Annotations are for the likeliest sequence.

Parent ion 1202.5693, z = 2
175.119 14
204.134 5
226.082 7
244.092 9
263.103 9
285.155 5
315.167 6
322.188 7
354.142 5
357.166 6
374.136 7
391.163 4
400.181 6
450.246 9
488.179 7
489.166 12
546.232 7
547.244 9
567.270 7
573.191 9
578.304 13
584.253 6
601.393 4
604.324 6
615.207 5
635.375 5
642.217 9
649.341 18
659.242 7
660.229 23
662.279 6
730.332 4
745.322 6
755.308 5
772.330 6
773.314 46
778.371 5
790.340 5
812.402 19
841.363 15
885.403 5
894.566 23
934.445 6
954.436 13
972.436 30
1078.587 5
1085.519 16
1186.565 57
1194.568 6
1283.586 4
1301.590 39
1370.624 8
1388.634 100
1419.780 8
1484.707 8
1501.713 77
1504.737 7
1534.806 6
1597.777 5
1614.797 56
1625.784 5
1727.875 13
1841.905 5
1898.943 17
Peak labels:
* 1388.63 = y11
* 1501.71 = y12
* 1186.57 = y9
* 1614.80 = y13
* 773.31 = b7-17
* 1301.59 = y10
* 972.44 = y7
* 660.23 = b6-17
* 812.40 = y6
* 649.34 = y5
* 1898.94 = y16
* 1085.52 = y8
* 175.12 = y1
* 578.30 = y4
* 1727.88 = y14
* 489.17 = b4-17
* 244.09 = b2
* 450.25 = y3
* 263.10 = int DF
* 1370.62 = y11-18
* 488.18 = b4-18
* 322.19 = y2
* 226.08 = b2-18
* 374.14 = b3-17
* 659.24 = b6-18
* 772.33 = b7-18
* 400.18 = int DGNL
* 1841.91 = y15
* 885.40 = b8-18
* 1597.78 = y13-17
* 285.16 = int GNL
* 790.34 = b7
* 391.16 = b3
* 1283.59 = y10-18
Hits: {"QDFDGNLLLSDTLC[Carbamidomethyl]YAQQFR": "99%"}
PTMs: carbamidomethylation on C14
Bond coverage: 18 of 19

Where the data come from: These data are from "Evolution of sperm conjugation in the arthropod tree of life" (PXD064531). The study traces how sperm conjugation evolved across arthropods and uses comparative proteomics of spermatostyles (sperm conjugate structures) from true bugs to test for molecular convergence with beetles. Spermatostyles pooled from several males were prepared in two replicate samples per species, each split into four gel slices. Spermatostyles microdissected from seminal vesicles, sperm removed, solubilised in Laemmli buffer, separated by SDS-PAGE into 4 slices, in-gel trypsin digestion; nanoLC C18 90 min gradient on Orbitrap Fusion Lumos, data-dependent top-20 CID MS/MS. Experimental condition: organism: Cuerna striata; material: spermatostyles (pooled from several males); extract: SDS-PAGE gel slice, in-gel tryptic digest; fraction: gel slice 3. Cleaved with trypsin. MS used: Orbitrap Fusion Lumos.